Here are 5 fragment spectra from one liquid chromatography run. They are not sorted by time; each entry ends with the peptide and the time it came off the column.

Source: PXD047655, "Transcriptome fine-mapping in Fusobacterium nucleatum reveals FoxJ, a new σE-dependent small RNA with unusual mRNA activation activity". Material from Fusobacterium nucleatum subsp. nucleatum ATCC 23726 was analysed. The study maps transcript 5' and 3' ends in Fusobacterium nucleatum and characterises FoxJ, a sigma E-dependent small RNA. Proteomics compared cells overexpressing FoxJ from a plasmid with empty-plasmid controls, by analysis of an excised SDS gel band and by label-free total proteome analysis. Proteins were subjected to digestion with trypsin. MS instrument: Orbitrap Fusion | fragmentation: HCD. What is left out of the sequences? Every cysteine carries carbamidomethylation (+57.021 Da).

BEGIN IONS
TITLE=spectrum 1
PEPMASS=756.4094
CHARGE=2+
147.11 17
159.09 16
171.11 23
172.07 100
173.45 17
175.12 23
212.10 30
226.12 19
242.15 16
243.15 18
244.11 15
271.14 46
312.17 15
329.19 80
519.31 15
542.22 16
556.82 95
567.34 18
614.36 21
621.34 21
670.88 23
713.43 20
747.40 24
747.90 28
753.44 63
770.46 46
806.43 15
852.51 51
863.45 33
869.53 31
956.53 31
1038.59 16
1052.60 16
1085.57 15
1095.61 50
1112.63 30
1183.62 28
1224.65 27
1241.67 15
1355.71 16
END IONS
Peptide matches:
1) GNVEGWVSVVRPGR: 99%
Fragment annotation:
* 159.09 = imm(W)
* 172.07 = b2
* 175.12 = y1
* 243.15 = a3
* 244.11 = int GW
* 271.14 = b3
* 312.17 = y3-NH3
* 329.19 = y3
* 556.82 = y10 2+
* 567.34 = y5-NH3
* 621.34 = y11 2+
* 670.88 = y12 2+
* 747.40 = precursor-H2O 2+
* 747.90 = precursor-NH3 2+
* 753.44 = y7-NH3
* 770.46 = y7
* 852.51 = y8-NH3
* 869.53 = y8
* 1038.59 = y9-NH3
* 1095.61 = y10-NH3
* 1112.63 = y10
* 1183.62 = b11
* 1224.65 = y11-NH3
* 1241.67 = y11
Apparently also in the isolation window: LGAFGLTEPNAGSDAGGTETTAVK, charge 3, m/z 755.37; its peaks: y1 147.11, b2 171.11, b3 242.15, y5 519.31, y8 806.43, y9 863.45
Elution time: 79.6 minutes

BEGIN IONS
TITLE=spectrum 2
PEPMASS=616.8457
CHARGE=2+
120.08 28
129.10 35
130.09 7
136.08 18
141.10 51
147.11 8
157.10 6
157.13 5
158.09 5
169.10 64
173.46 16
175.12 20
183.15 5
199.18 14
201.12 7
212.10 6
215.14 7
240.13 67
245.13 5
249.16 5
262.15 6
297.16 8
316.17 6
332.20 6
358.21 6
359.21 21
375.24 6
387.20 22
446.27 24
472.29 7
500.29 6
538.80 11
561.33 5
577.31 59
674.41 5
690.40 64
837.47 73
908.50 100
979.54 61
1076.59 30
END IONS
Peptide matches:
1) GVPAAFLMALSR: 99%
Fragment annotation:
* 120.08 = imm(F)
* 129.10 = a2
* 141.10 = int PA-CO
* 157.10 = b2
* 158.09 = y1-NH3
* 169.10 = int PA
* 175.12 = y1
* 201.12 = int LS
* 240.13 = int PAA
* 245.13 = y2-NH3
* 262.15 = y2
* 316.17 = int LMA
* 332.20 = int AFL
* 358.21 = y3-NH3
* 375.24 = y3
* 387.20 = int PAAF
* 446.27 = y4
* 500.29 = int PAAFL
* 538.80 = y10 2+
* 577.31 = y5
* 690.40 = y6
* 837.47 = y7
* 908.50 = y8
* 979.54 = y9
* 1076.59 = y10
Elution time: 118.3 minutes

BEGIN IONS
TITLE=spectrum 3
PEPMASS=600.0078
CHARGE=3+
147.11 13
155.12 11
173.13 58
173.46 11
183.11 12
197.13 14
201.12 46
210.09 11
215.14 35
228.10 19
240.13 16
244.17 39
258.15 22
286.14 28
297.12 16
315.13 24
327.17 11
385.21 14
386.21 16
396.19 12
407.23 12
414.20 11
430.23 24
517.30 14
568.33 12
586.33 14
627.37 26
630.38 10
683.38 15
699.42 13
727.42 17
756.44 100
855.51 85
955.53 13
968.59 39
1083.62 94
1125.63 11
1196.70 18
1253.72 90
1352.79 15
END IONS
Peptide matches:
1) LSGSTVGIDIVGLRPGEK: 99%
Fragment annotation:
* 147.11 = y1
* 173.13 = a2
* 183.11 = b2-H2O
* 201.12 = b2
* 240.13 = b3-H2O
* 258.15 = b3
* 286.14 = int GID
* 327.17 = b4-H2O
* 385.21 = int VGID
* 430.23 = y4
* 586.33 = y5
* 627.37 = y12 2+
* 699.42 = y6
* 727.42 = y14 2+
* 756.44 = y7
* 855.51 = y8
* 968.59 = y9
* 1083.62 = y10
* 1196.70 = y11
* 1253.72 = y12
* 1352.79 = y13
Elution time: 86.1 minutes

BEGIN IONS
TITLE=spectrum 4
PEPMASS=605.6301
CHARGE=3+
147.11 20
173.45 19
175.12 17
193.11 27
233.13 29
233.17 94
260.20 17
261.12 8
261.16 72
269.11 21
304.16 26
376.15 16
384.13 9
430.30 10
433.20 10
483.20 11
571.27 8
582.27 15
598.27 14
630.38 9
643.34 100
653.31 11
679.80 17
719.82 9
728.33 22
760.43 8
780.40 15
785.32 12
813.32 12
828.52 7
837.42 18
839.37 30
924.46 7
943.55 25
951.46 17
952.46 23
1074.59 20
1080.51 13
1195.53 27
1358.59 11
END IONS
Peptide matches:
1) LFVPYDENGHPIEER: 99%
Fragment annotation:
* 175.12 = y1
* 233.13 = int PY-CO
* 233.17 = a2
* 261.12 = int PY
* 261.16 = b2
* 304.16 = y2
* 376.15 = int PYD
* 433.20 = y3
* 598.27 = y10 2+
* 643.34 = y5
* 679.80 = y11 2+
* 719.82 = y12-NH3 2+
* 728.33 = y12 2+
* 780.40 = y6
* 837.42 = y7
* 951.46 = y8
* 1080.51 = y9
* 1195.53 = y10
* 1358.59 = y11
Apparently also in the isolation window: HMDVVAEGIIK, charge 2, m/z 606.33; its peaks: y1 147.11, y2 260.20, b2 269.11, b3 384.13, y4 430.30, b4 483.20, b5 582.27, y6 630.38, b6 653.31, y8 828.52, b8 839.37, y9 943.55, b9 952.46, y10 1074.59
Elution time: 72.7 minutes

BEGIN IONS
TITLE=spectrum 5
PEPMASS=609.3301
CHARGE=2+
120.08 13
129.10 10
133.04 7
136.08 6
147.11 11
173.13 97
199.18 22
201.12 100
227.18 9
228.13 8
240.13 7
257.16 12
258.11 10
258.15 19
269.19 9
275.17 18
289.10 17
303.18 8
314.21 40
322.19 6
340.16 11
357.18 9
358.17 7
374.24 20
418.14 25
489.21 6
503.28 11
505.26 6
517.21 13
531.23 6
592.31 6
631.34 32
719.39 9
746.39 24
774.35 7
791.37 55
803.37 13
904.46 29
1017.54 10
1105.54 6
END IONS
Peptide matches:
1) SLLLCGAEVQK: 99%
Fragment annotation:
* 129.10 = y1-H2O
* 133.04 = imm(C(cam))
* 147.11 = y1
* 173.13 = a2
* 199.18 = int LL-CO
* 201.12 = b2
* 227.18 = int LL
* 228.13 = int VQ
* 257.16 = y2-H2O
* 258.11 = int GAE
* 258.15 = y2-NH3
* 275.17 = y2
* 289.10 = int CGA
* 314.21 = b3
* 357.18 = int EVQ
* 374.24 = y3
* 418.14 = int CGAE
* 503.28 = y4
* 631.34 = y6
* 774.35 = y7-NH3
* 791.37 = y7
* 904.46 = y8
* 1017.54 = y9
Elution time: 70.3 minutes